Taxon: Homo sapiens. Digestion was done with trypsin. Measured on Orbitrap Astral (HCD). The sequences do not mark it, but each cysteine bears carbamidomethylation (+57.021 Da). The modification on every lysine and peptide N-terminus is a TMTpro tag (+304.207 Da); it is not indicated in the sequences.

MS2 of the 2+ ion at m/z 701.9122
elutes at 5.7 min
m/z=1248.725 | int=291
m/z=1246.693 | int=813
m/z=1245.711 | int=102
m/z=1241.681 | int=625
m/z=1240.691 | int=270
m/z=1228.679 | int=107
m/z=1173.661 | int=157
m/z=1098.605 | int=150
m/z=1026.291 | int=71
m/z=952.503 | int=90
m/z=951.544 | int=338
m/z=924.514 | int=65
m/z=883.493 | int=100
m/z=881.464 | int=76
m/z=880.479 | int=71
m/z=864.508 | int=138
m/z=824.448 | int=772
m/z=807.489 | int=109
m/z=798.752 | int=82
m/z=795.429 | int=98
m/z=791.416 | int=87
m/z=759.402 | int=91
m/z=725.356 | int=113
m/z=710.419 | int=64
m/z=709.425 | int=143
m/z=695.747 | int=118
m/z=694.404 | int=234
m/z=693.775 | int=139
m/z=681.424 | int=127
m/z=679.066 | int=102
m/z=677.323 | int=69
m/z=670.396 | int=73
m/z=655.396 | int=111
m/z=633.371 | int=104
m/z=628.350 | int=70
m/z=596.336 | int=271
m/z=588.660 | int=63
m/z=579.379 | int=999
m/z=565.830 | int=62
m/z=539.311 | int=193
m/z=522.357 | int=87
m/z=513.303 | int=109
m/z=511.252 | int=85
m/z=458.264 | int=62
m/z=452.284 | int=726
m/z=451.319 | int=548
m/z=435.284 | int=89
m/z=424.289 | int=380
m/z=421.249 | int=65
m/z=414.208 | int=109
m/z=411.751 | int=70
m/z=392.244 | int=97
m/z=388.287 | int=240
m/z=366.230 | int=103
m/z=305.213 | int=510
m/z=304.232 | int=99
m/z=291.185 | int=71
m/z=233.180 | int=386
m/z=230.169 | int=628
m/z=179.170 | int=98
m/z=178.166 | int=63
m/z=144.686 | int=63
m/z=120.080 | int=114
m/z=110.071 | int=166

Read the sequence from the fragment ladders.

In neutral form, the 2+ precursor at m/z 701.9122 has a mass of 1401.810 Da.

Reading from the C-terminal end, the y series starts at water plus a proton (19.018):
y1 451.319: +432.301 = K(+304.21)
y2 522.357: +71.038 = A
y3 579.379: +57.022 = G
y4 694.404: +115.025 = D
y5 807.489: +113.085 = L/I
y6 864.508: +57.019 = G
y7 951.544: +87.036 = S
MH+ exceeds the last y ion by 451.27, corresponding to F with the terminal +304.21

Reading the b ions from the N-terminus, with a proton (1.007) as the start:
b1 452.284: +451.277 = F with the terminal +304.21
b2 539.311: +87.027 = S
b3 596.336: +57.025 = G
b4 709.425: +113.089 = L/I
b5 824.448: +115.023 = D
b6 881.464: +57.016 = G
b7 952.503: +71.039 = A
Final b -> MH+ less water: 432.30 = K(+304.21)

The peptide matched here is FSGLDGAK; its mass is calculated as 1401.811 Da. Note that the steps do not separate L from I.

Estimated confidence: very strong, 99%
Assignments:
* 120.080 = F immonium
* 305.213 = cleaved tag
* 424.289 = a1+
* 451.319 = y1+
* 452.284 = b1+
* 522.357 = y2+
* 539.311 = b2+
* 579.379 = y3+
* 596.336 = b3+
* 681.424 = a4+
* 694.404 = y4+
* 709.425 = b4+
* 807.489 = y5+
* 824.448 = b5+
* 864.508 = y6+
* 881.464 = b6+
* 924.514 = a7+
* 951.544 = y7+
* 952.503 = b7+